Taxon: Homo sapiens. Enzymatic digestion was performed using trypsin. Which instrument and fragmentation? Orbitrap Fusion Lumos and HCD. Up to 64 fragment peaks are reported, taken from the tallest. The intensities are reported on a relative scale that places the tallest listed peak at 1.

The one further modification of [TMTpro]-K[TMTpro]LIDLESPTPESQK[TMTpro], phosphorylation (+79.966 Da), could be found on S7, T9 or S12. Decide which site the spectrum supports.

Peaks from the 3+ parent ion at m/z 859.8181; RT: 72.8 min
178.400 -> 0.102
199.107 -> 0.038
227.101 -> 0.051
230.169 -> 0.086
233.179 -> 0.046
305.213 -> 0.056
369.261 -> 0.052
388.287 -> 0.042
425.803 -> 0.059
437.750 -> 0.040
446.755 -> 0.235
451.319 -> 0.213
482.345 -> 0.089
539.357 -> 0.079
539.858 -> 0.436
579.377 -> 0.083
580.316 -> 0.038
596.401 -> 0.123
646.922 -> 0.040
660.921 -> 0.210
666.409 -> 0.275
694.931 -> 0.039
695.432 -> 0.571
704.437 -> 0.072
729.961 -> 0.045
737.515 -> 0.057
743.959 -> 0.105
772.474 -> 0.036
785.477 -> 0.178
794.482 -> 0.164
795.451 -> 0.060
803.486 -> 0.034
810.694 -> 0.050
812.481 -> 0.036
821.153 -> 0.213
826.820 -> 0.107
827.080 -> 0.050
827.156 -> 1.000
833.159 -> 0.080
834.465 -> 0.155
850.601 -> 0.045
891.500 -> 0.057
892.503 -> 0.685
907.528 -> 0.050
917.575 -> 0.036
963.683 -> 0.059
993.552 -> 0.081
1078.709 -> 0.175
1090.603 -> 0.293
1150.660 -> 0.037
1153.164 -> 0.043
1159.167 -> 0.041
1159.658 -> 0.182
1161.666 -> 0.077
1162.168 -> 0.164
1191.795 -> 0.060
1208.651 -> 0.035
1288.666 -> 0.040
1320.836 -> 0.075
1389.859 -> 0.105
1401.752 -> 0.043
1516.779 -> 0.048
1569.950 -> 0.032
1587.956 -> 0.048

y6 at 993.552 and y7 at 1090.603 can be matched with the modification on S7, but not with it on T9. The signal assigned to y3 at 666.409, y5 at 892.503 and y7 at 1090.603 is compatible with S7 and not with S12. site: S7 | peptide: [TMTpro]-K[TMTpro]LIDLES[Phospho]PTPESQK[TMTpro].

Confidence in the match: firm, 99%
Peak assignments:
internal PT: 199.107
internal PE: 227.101
whole tag: 305.213
b1^2+: 369.261
b2^2+: 425.803
y5-H2O^2+: 437.750
y5^2+: 446.755
y1: 451.319
b3^2+: 482.345
b4^2+: 539.858
y2: 579.377
y8-H3PO4^2+: 580.316
b5^2+: 596.401
b6^2+: 660.921
y3: 666.409
b7-H3PO4^2+: 695.432
b1: 737.515
b8-H3PO4^2+: 743.959
b9-H3PO4^2+: 794.482
y4: 795.451
p-H3PO4^3+: 827.156
b9-H2O^2+: 834.465
b2: 850.601
y5: 892.503
b11-H3PO4^2+: 907.528
b3: 963.683
y6: 993.552
b4: 1078.709
y7: 1090.603
b5: 1191.795
y9-H3PO4: 1288.666
b6: 1320.836
b7-H3PO4: 1389.859
y10-H3PO4: 1401.752
y11-H3PO4: 1516.779
b9-H3PO4: 1587.956